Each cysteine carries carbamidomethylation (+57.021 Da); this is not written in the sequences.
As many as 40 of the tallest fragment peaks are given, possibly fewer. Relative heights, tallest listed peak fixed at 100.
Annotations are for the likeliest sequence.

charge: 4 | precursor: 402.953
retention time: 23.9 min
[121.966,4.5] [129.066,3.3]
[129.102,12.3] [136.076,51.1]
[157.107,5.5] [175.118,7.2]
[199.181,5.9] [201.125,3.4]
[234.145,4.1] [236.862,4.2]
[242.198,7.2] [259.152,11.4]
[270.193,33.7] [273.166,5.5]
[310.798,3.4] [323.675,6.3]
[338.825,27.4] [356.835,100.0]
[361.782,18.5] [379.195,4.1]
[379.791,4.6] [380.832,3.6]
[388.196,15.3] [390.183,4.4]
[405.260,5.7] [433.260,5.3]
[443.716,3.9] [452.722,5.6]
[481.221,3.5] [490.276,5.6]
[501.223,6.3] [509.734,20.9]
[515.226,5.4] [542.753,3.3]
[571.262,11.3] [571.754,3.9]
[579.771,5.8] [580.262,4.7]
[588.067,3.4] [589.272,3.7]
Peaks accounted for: Y immonium at 136.08, y1-H2O at 157.11, y1 at 175.12, a2 at 242.20, y3++ at 259.15, b2 at 270.19, y4++ at 323.68, y5-H2O++ at 379.20, y5++ at 388.20, a3 at 405.26, b3 at 433.26, y6-H2O++ at 443.72, y6++ at 452.72, b4 at 490.28, y7-NH3++ at 501.22, y7++ at 509.73, y9-H2O++ at 579.77, y9-NH3++ at 580.26
Candidates:
1. RLYGTNEEEWRR | 99%
Elemental formula: C69H105N23O22; Explained intensity: 46%; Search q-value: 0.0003; Order not shown by the fragments: R1-L2, W10-R11

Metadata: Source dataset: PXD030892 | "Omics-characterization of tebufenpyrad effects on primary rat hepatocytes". Source organism: Rattus norvegicus. The proteins underwent trypsin digestion. The instrument in this experiment was Q Exactive.